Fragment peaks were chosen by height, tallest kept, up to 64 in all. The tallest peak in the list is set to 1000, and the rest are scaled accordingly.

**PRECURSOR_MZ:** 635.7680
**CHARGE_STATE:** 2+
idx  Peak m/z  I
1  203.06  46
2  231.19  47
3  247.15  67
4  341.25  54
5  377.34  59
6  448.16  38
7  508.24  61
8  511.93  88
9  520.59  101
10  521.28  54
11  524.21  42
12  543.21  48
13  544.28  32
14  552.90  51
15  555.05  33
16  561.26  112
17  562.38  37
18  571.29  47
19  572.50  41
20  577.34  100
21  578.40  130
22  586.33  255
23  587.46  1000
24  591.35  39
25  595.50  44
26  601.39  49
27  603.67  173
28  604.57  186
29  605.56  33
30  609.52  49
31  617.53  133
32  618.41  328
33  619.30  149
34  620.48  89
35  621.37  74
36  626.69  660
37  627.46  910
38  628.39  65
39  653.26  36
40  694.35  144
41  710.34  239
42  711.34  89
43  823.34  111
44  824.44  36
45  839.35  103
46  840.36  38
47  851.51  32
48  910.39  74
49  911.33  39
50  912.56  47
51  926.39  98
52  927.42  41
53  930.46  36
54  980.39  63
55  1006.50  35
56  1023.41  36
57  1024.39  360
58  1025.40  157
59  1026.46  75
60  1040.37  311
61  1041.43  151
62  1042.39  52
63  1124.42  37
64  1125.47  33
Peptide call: VMNSEGEM(+15.99)TEK (99%)
Monoisotopic mass: 1269.5217 Da
Precursor error: -0.2 ppm
Share of listed intensity explained: 41%
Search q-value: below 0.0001
Neutral mass: 1269.521 Da
Explained peaks: 377.34 (y3), 524.21 (y4), 653.26 (y5), 710.34 (y6), 839.35 (y7), 926.39 (y8), 1040.37 (y9), 520.59 (y9++), 586.33 (y10++), 231.19 (b2), 561.26 (b5), 618.41 (b6), 1124.42 (b10), 1023.41 (y9-NH3), 511.93 (y9-H2O++), 577.34 (y10-H2O++), 543.21 (b5-H2O), 203.06 (a2), 626.69 (prec-H2O++), 562.38 (b5 M+1), 619.30 (b6 M+1), 711.34 (y6 M+1), 840.36 (y7 M+1), 927.42 (y8 M+1), 1041.43 (y9 M+1), 1125.47 (b10 M+1)

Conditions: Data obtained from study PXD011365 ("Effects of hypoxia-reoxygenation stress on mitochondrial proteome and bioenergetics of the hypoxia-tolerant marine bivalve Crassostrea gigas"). Sample: Magallana gigas. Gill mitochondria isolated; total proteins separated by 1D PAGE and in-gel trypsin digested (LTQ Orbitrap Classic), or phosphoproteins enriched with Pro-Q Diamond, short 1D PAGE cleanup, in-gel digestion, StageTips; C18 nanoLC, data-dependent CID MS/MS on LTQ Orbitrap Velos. Proteins were proteolysed with trypsin. Low-resolution MS/MS; allow 0.5 m/z on fragment masses.